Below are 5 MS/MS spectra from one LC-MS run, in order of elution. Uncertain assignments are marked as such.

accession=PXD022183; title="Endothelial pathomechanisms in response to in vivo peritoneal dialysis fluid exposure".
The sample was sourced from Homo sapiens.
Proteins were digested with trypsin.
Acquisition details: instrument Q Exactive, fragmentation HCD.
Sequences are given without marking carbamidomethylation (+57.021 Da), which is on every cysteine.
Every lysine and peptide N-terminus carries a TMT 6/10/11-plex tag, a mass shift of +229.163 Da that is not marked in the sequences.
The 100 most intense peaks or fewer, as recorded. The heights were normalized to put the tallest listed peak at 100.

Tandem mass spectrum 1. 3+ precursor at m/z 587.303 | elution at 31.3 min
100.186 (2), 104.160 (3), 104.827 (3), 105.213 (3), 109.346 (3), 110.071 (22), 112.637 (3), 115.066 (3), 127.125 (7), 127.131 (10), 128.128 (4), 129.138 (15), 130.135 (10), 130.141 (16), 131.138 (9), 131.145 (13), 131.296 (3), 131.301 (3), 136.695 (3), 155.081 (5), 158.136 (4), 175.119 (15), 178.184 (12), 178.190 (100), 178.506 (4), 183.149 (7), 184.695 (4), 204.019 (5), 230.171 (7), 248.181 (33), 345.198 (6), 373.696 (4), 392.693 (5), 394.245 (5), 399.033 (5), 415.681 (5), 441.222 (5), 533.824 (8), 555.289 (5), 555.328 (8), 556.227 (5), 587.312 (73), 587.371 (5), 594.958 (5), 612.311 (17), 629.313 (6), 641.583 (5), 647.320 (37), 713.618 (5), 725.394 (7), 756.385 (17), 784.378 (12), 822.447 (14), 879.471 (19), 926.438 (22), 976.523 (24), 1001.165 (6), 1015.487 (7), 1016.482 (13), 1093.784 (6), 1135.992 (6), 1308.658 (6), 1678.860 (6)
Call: DGTSGHPGPIGP(+15.99)P(+15.99)GPR [very low] / DGTSGHPGPIGPP(+15.99)GP(+15.99)R [very low]
Peak annotations (best match): 110.07 is Imm-H, 127.13 is tag reporter, 127.13 is tag reporter, 128.13 is tag reporter, 129.14 is tag reporter, 130.14 is tag reporter, 130.14 is tag reporter, 131.14 is tag reporter, 131.15 is tag reporter, 175.12 is y1, 230.17 is tag ion, 345.20 is b1, 392.69 is b6 2+, 441.22 is b7 2+, 555.29 is y5, 612.31 is y6, 647.32 is b5, 725.39 is y7, 756.39 is a6, 784.38 is b6, 822.45 is y8, 879.47 is y9, 976.52 is y10

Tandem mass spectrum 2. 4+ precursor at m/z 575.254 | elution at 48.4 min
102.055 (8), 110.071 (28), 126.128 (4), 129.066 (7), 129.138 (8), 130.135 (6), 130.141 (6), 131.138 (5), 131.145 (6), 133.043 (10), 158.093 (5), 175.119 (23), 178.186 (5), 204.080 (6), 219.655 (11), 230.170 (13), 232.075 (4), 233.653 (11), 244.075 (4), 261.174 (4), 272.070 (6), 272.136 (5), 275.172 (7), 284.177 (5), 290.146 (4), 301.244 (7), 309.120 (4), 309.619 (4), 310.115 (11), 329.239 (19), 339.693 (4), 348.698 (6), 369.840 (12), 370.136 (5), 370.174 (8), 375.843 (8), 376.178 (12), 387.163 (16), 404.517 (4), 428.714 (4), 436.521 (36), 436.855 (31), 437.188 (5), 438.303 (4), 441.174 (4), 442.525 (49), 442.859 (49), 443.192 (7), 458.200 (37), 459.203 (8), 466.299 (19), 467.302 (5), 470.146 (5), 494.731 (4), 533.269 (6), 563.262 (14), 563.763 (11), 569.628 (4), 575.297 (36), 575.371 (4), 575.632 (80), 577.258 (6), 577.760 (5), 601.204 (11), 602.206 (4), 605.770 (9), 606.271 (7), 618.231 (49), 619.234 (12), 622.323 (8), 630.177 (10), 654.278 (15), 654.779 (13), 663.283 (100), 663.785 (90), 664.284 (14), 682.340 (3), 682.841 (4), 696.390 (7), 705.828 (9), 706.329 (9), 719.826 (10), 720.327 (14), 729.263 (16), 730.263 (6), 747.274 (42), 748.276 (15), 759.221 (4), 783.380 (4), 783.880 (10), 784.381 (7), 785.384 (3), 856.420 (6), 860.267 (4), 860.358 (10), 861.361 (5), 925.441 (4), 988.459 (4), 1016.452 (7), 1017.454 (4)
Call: VHTECCHGDLLECAD(-18.01)DR [low] / VHTECCHGDLLECADD(-18.01)R [low]
Peak annotations (best match): 102.06 is Imm-E, 110.07 is Imm-H, 126.13 is tag reporter, 129.14 is tag reporter, 130.14 is tag reporter, 130.14 is tag reporter, 131.14 is tag reporter, 131.15 is tag reporter, 133.04 is Imm-C(cam), 158.09 is y1-NH3, 175.12 is y1, 204.08 is internal CA-CO, 230.17 is tag ion, 232.08 is internal CA, 233.65 is b2 2+, 272.14 is y2-H2O, 275.17 is b3-H2O 2+, 284.18 is b3 2+, 290.15 is y2, 301.24 is a1, 310.12 is internal HGD, 329.24 is b1, 339.69 is b4-H2O 2+, 348.70 is b4 2+, 370.14 is y3-NH3, 387.16 is y3, 428.71 is b5 2+, 438.30 is a2, 441.17 is y4-NH3, 442.53 is b9 3+, 442.86 is b9 3+ 13C, 443.19 is b9 3+ 13C2, 458.20 is y4, 459.20 is y4 13C, 466.30 is b2, 467.30 is b2 13C, 470.15 is internal CHGD, 577.26 is b7 2+, 577.76 is b7 2+ 13C, 601.20 is y5-NH3, 602.21 is y5-NH3 13C, 605.77 is b8 2+, 606.27 is b8 2+ 13C, 618.23 is y5, 619.23 is y5 13C, 654.28 is b9-H2O 2+, 654.78 is b9-H2O 2+ 13C, 663.28 is b9 2+, 663.79 is b9 2+ 13C, 664.28 is b9 2+ 13C2, 696.39 is b4, 719.83 is b10 2+, 720.33 is b10 2+ 13C, 729.26 is y6-H2O, 730.26 is y6-H2O 13C, 747.27 is y6, 748.28 is y6 13C, 856.42 is b5, 860.36 is y7, 861.36 is y7 13C, 988.46 is a6, 1016.45 is b6, 1017.45 is b6 13C

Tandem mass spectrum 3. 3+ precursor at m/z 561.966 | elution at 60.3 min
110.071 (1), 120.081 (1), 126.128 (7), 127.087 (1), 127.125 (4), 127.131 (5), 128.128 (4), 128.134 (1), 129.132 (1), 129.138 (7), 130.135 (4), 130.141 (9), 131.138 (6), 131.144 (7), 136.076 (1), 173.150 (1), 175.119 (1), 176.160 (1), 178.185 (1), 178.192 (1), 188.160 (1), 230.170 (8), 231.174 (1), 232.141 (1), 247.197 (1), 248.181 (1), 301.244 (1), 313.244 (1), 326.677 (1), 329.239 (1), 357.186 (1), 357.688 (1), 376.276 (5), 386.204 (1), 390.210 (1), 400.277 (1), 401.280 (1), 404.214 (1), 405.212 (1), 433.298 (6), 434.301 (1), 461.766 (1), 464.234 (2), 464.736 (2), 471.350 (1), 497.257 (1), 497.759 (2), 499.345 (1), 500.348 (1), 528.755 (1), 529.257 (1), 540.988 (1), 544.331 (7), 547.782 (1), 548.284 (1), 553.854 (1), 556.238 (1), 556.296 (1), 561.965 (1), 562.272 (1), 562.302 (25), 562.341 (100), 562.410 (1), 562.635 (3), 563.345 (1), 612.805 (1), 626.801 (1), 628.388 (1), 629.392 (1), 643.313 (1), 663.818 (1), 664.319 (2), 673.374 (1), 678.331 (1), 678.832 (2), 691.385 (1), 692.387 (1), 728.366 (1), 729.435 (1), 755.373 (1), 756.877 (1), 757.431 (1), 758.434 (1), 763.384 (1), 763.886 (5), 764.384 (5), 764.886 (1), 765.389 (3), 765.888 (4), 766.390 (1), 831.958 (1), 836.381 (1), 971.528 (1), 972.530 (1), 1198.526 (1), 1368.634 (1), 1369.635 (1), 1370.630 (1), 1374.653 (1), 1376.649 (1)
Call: VAVEEVDEEGK with a sodium ion in place of a proton (+21.982 Da); the site is not settled [high]
Peak annotations: 126.13 is tag reporter, 127.13 is tag reporter, 127.13 is tag reporter, 128.13 is tag reporter, 128.13 is tag reporter, 129.13 is tag reporter, 129.14 is tag reporter, 130.14 is tag reporter, 130.14 is tag reporter, 131.14 is tag reporter, 131.14 is tag reporter, 230.17 is tag ion, 231.17 is tag ion 13C, 301.24 is a1, 329.24 is b1, 376.28 is y1, 400.28 is b2, 401.28 is b2 13C, 433.30 is y2, 434.30 is y2 13C, 464.23 is y6 2+, 471.35 is a3, 499.35 is b3, 500.35 is b3 13C, 528.76 is y7 2+, 544.33 is y3-H2O, 556.30 is p-NH3 3+, 561.97 is p 3+, 628.39 is b4, 629.39 is b4 13C, 673.37 is y4-H2O, 678.33 is y10 2+, 691.39 is y4, 692.39 is y4 13C, 729.44 is a5, 757.43 is b5, 758.43 is b5 13C

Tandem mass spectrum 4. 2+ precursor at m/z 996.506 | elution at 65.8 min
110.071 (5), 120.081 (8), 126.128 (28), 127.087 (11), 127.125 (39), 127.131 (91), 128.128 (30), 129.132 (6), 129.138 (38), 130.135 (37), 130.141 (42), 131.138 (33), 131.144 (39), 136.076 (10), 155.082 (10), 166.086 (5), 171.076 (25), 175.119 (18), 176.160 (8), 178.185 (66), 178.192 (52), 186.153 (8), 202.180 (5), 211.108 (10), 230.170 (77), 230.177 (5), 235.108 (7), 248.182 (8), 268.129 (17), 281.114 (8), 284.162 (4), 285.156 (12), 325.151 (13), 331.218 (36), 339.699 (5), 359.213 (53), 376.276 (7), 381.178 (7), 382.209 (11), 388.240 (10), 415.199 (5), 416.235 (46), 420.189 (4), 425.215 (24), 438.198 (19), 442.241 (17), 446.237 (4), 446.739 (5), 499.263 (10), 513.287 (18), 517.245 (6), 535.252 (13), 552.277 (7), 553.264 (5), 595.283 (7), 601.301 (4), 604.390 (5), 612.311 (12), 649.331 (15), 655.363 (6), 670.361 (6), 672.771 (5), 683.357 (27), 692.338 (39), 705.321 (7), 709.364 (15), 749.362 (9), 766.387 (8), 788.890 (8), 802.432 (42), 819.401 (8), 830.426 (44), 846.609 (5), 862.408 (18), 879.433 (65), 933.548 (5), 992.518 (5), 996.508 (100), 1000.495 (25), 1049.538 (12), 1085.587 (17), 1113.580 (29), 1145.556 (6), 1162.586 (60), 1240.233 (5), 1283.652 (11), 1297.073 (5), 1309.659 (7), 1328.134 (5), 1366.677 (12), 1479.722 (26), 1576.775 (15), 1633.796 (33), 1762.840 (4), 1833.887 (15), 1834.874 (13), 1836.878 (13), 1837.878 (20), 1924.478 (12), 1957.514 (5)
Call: EGPP(+15.99)GFP(+15.99)GLP(+15.99)GPP(+15.99)GPP(+15.99)GR [moderate]
Peak annotations: 120.08 is Imm-F, 126.13 is tag reporter, 127.09 is internal GP-CO, 127.13 is tag reporter, 127.13 is tag reporter, 128.13 is tag reporter, 129.13 is tag reporter, 129.14 is tag reporter, 130.14 is tag reporter, 130.14 is tag reporter, 131.14 is tag reporter, 131.14 is tag reporter, 155.08 is internal GP, 171.08 is internal P(+15.99)G, 175.12 is y1, 211.11 is internal PP(+15.99), 230.17 is tag ion, 268.13 is internal GPP(+15.99), 284.16 is internal P(+15.99)GL, 325.15 is internal GPP(+15.99)G, 331.22 is a1, 359.21 is b1, 381.18 is internal P(+15.99)GPP(+15.99), 388.24 is a2, 415.20 is internal PP(+15.99)GF, 416.24 is b2, 425.22 is y4-NH3, 438.20 is internal P(+15.99)GPP(+15.99)G, 442.24 is y4, 499.26 is y5, 513.29 is b3, 535.25 is internal P(+15.99)GPP(+15.99)GP, 595.28 is y6-NH3, 601.30 is internal P(+15.99)GFP(+15.99)GL, 612.31 is y6, 655.36 is a5, 683.36 is b5, 692.34 is y7-NH3, 709.36 is y7, 749.36 is y8-NH3, 766.39 is y8, 788.89 is y16 2+, 802.43 is a6, 830.43 is b6, 862.41 is y9-NH3, 879.43 is y9, 992.52 is y10, 996.51 is p 2+, 1000.50 is b8, 1049.54 is y11, 1085.59 is a9, 1113.58 is b9, 1145.56 is y12-NH3, 1162.59 is y12, 1283.65 is b11, 1309.66 is y13, 1366.68 is y14, 1479.72 is y15, 1576.78 is y16, 1633.80 is y17

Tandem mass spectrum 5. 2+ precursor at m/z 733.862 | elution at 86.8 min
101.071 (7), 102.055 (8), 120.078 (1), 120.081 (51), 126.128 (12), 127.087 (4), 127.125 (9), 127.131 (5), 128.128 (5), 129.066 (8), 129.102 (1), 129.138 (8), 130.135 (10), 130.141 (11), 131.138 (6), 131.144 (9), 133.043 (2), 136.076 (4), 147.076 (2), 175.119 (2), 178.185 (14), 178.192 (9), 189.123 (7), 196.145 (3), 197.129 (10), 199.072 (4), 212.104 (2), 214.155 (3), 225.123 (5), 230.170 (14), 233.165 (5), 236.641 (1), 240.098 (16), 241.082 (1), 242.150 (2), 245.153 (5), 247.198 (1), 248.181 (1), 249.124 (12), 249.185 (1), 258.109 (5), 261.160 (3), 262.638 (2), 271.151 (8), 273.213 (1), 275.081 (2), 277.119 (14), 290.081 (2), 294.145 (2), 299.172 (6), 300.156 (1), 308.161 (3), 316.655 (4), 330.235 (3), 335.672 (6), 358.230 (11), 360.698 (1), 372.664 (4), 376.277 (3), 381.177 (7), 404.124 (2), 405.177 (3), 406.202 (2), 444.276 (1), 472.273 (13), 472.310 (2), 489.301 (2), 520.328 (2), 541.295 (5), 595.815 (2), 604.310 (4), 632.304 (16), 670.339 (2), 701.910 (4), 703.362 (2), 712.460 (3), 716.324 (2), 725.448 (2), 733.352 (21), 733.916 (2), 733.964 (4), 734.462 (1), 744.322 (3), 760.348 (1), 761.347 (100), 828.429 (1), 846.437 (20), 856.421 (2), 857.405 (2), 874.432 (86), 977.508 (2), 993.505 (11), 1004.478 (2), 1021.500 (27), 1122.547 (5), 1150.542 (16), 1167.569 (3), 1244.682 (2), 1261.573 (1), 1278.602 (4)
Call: QNCELFEQLG [very high]
Mods: only the fixed ones
Bond coverage: 8 of 9
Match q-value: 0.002
Peak annotations: 101.07 is Imm-Q, 102.06 is Imm-E, 120.08 is Imm-F, 126.13 is tag reporter, 127.13 is tag reporter, 127.13 is tag reporter, 128.13 is tag reporter, 129.14 is tag reporter, 130.14 is tag reporter, 130.14 is tag reporter, 131.14 is tag reporter, 131.14 is tag reporter, 133.04 is Imm-C(cam), 189.12 is y2, 214.16 is internal QL-CO, 230.17 is tag ion, 233.17 is internal LF-CO, 240.10 is internal EQ-H2O, 242.15 is internal QL, 249.12 is internal FE-CO, 258.11 is internal EQ, 261.16 is internal LF, 275.08 is internal NC, 277.12 is internal FE, 290.08 is internal CE, 299.17 is y3-H2O, 300.16 is y3-NH3, 330.24 is a1, 358.23 is b1, 404.12 is internal NCE, 405.18 is internal FEQ, 444.28 is a2, 472.27 is b2, 604.31 is a3, 632.30 is b3, 733.35 is a4, 744.32 is b4-NH3, 761.35 is b4, 846.44 is a5, 856.42 is b5-H2O, 857.41 is b5-NH3, 874.43 is b5, 993.51 is a6, 1004.48 is b6-NH3, 1021.50 is b6, 1122.55 is a7, 1150.54 is b7, 1261.57 is b8-NH3, 1278.60 is b8